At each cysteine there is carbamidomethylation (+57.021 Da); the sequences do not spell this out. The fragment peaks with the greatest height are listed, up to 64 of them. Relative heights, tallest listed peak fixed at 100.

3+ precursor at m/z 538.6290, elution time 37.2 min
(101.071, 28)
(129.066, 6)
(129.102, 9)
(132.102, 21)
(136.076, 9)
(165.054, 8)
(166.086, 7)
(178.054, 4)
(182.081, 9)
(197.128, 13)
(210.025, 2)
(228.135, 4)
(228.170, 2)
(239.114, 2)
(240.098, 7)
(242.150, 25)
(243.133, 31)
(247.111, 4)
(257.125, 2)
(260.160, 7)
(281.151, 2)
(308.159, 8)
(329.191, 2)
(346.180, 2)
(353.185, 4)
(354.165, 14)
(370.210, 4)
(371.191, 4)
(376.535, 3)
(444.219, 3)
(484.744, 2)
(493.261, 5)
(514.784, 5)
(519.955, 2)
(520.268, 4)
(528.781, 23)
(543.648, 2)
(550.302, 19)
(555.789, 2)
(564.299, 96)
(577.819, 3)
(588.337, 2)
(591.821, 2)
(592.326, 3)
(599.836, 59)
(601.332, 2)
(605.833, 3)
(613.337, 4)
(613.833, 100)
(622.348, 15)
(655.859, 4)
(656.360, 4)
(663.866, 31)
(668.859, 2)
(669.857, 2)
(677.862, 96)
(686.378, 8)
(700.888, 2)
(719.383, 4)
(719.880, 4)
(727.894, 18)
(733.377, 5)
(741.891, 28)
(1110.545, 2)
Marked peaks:
  132.102 y1 +L
  260.160 y2 +Q
  329.191 b3 +TAR
  444.219 b4 +D
  493.261 b9^2+
  528.781 b10^2+ +A
  564.299 b11^2+ +A
  613.833 b12^2+ +V
  677.862 b13^2+ +Q
  741.891 b14^2+ +Q
  242.150 y2-H2O
  243.133 y2-NH3
  370.210 y3-H2O
  371.191 y3-NH3
  484.744 b9-NH3^2+
  520.268 b10-NH3^2+
  555.789 b11-NH3^2+
  668.859 b13-H2O^2+
  733.377 b14-NH3^2+
  228.135 internal VQ
  257.125 internal QQ
  101.071 imm(Q)
Top hit: TARDVTRGQAAVQQL - near certain
Chemical formula: C66H116N24O23 | Precursor error: +0.4 ppm | Matched intensity: 61% | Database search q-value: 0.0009 | Organism: Homo sapiens

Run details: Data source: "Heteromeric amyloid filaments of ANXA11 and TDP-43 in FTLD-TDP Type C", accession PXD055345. Source organism: Homo sapiens. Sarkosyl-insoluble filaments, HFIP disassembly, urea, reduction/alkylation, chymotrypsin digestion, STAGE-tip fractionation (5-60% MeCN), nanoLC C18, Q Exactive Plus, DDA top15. Sample conditions: material: prefrontal cortex, sarkosyl-insoluble filament extract; clinical group: FTLD-TDP type C; extract: sarkosyl-insoluble, chymotrypsin digest; fraction: 2. Protease for the digest: chymotrypsin. The peptide ions were fragmented by HCD; the mass spectrometer was Q Exactive Plus.